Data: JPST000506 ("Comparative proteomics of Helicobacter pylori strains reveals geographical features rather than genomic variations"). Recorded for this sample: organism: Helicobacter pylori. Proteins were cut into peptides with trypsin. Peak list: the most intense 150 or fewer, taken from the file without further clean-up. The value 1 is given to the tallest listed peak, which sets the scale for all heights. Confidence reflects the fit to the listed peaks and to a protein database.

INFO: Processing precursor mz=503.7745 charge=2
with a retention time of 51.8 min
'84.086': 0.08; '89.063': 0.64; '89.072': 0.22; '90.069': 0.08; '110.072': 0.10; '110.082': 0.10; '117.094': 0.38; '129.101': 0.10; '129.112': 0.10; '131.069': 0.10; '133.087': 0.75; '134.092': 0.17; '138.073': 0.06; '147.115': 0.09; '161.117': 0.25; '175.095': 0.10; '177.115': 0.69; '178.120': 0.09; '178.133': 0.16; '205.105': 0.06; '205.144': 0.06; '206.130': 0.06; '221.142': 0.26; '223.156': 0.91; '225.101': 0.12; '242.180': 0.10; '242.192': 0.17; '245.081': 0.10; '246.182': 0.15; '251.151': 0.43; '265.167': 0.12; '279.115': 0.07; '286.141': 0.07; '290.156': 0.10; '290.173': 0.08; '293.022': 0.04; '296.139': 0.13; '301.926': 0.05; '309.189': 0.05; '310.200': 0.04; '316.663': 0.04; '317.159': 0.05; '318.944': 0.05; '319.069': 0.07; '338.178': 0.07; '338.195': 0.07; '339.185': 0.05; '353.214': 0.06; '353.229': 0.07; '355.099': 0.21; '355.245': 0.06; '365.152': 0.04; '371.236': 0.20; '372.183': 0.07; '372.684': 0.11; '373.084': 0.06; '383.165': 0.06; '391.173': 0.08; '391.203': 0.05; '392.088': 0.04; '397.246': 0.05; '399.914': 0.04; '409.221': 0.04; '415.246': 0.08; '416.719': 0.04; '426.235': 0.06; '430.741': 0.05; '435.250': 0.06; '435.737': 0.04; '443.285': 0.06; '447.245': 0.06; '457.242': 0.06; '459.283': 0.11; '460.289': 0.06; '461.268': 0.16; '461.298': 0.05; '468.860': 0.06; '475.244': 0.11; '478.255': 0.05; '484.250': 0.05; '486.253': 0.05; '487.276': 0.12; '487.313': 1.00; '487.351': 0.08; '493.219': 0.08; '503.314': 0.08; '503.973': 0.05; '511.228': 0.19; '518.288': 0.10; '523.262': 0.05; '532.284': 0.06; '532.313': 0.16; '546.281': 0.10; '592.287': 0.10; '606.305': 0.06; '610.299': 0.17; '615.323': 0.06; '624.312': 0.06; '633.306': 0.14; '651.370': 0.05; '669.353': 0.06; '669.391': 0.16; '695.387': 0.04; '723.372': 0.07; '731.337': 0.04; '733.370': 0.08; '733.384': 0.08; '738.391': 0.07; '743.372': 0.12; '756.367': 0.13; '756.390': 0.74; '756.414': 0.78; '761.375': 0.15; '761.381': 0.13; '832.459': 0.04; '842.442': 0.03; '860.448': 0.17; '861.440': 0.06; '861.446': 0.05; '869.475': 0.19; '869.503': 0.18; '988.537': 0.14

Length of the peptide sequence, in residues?
Number of residues: 9.

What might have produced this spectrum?
1. HISHASQVK (prob. 0.99)

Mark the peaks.
a2 = 223.156, y7 = 756.390, b2 = 251.151, y8 = 869.475, b8 = 860.448, y4 = 461.268, y5 = 532.313, y2 = 246.182, b7 = 761.375, b6 = 633.306, int SHA = 296.139, b7-H2O = 743.372, b4 = 475.244, b7-NH3++ = 372.684, H immonium = 110.072, b5 = 546.281, y1-H2O = 129.101, a5 = 518.288, y1 = 147.115, b7-H2O++ = 372.183, b3 = 338.178, y7-H2O = 738.391, y8++ = 435.250, a4 = 447.245, y8-H2O++ = 426.235, b8 isotope = 861.446, b6++ = 317.159, y6-H2O = 651.370, int ISHA = 409.221, b8-H2O = 842.442